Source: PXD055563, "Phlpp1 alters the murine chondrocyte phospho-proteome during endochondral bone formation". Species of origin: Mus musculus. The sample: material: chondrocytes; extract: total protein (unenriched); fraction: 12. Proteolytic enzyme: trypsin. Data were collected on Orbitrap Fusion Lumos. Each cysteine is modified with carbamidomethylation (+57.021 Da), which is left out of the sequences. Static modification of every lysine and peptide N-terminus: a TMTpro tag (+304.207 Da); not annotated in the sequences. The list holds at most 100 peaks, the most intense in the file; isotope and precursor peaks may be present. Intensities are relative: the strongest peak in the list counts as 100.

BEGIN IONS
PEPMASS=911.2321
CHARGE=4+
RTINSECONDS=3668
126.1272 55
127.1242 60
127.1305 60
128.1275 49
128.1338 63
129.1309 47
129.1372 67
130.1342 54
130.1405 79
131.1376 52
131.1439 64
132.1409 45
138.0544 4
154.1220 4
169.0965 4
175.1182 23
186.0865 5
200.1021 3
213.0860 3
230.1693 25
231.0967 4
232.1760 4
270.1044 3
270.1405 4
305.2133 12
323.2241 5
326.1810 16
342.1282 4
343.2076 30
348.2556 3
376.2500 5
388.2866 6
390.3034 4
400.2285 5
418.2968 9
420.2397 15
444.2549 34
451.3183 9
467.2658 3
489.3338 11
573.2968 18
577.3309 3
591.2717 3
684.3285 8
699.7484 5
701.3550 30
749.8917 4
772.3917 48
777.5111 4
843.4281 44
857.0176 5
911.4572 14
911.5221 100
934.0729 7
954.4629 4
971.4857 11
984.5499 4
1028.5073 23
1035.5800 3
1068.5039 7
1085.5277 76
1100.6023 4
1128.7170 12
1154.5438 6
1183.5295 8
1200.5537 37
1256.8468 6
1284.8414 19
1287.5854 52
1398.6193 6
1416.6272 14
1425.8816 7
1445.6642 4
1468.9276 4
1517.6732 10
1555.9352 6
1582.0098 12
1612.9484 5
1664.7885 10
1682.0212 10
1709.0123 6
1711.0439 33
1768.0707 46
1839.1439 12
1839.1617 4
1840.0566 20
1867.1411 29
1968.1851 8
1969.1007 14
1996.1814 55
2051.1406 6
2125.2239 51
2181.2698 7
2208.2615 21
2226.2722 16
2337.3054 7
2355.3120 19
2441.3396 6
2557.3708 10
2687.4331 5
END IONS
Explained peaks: 130.1405 reporter ion, 1085.5277 y11, 129.1372 reporter ion, 131.1439 reporter ion, 128.1338 reporter ion, 127.1242 reporter ion, 127.1305 reporter ion, 1996.1814 b10, 126.1272 reporter ion, 130.1342 reporter ion, 1287.5854 y13, 131.1376 reporter ion, 2125.2239 b11, 128.1275 reporter ion, 772.3917 y7, 129.1309 reporter ion, 1768.0707 b8, 132.1409 reporter ion, 843.4281 y8, 1200.5537 y12, 444.2549 y4, 1711.0439 b7, 343.2076 y3, 701.3550 y6, 1867.1411 b9, 1028.5073 y10, 175.1182 y1, 2208.2615 b12-H2O, 1284.8414 b3, 2355.3120 b13, 573.2968 y5, 2226.2722 b12, 326.1810 y3-NH3, 420.2397 b1, 1416.6272 y14, 305.2133 cleaved tag, 1839.1439 a9, 1582.0098 b6, 971.4857 y9, 1517.6732 y15, 2557.3708 b15, 1183.5295 y12-NH3, 684.3285 y6-NH3, 1968.1851 a10, 1068.5039 y11-NH3, 934.0729 b9 2+, 2337.3054 b13-H2O, 1398.6193 y14-H2O, 1256.8468 a3, 186.0865 int GQ, 954.4629 y9-NH3, 169.0965 int PA, 1468.9276 b5, 231.0967 int ET, 200.1021 int QA, 213.0860 int ET-H2O
Proposed peptide: DKKPSLEGVEETESN[+0.9840]GGQAAQETPAR
Confidence: 0.99
Modified residues: deamidation on N15; Calculated monoisotopic mass: 3640.9002 Da; Matched intensity: 81%; Bonds covered: 22 of 25; Protein: Unconventional myosin-IXb (Myo9b, Q9QY06); Residues: 1392-1417; Taxon: Mus musculus; Order not shown by the fragments: P4-S5, P24-A25